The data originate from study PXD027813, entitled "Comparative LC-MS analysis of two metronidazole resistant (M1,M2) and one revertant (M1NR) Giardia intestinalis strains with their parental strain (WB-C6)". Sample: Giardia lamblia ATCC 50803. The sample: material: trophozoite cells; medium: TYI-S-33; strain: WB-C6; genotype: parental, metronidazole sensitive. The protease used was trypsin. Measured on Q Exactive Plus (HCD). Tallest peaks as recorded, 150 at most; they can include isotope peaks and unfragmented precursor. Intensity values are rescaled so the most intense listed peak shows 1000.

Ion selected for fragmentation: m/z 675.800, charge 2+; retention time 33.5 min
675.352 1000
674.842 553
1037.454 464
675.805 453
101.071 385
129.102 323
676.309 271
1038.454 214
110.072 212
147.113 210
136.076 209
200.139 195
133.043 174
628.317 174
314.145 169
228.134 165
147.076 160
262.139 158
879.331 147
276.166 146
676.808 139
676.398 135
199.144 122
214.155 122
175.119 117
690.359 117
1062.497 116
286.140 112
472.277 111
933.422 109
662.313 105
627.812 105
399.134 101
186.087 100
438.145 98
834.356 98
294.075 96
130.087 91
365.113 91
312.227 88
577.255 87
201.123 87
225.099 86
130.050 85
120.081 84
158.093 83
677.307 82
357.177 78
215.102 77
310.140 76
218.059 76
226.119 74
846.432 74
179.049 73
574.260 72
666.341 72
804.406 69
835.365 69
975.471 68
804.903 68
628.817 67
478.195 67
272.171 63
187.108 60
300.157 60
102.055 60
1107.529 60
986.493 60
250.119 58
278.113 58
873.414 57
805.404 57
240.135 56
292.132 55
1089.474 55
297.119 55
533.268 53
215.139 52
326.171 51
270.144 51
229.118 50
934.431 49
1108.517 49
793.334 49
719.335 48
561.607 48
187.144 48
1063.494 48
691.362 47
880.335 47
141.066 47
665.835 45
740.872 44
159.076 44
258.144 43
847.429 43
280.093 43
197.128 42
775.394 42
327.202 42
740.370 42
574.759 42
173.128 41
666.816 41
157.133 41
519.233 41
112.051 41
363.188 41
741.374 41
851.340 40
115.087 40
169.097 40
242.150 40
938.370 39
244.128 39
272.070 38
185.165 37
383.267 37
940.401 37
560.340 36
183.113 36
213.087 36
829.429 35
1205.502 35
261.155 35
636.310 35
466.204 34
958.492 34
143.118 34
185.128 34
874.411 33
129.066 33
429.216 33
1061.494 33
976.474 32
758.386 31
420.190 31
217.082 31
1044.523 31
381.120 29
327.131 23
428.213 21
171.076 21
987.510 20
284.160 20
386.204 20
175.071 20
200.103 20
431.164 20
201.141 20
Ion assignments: 175.12 y1 +R; 276.17 y2 +T; 577.26 y5 +GED; 793.33 y7 +TD; 940.40 y8 +F; 1037.45 y9 +P; 519.23 y9++; 186.09 b2 +NA; 314.15 b3 +Q; 297.12 b3-NH3; 158.09 a2; 101.07 imm Q; 102.06 imm E; 120.08 imm F; 1038.45 y9 isotope
Candidate sequences:
#1 NAQPFTDGEDTR | secure
Modified residues: none; Elemental formula: C55H83N17O23; Calculated mass: 1349.5848 Da; Intensity explained: 16%; Cleavages seen: 7 of 11; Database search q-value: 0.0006; Measured neutral mass: 1349.585 Da; Specificity: one end was not made by the enzyme; Residues the ladder does not order: N1-A2, T6-D7, G8-D10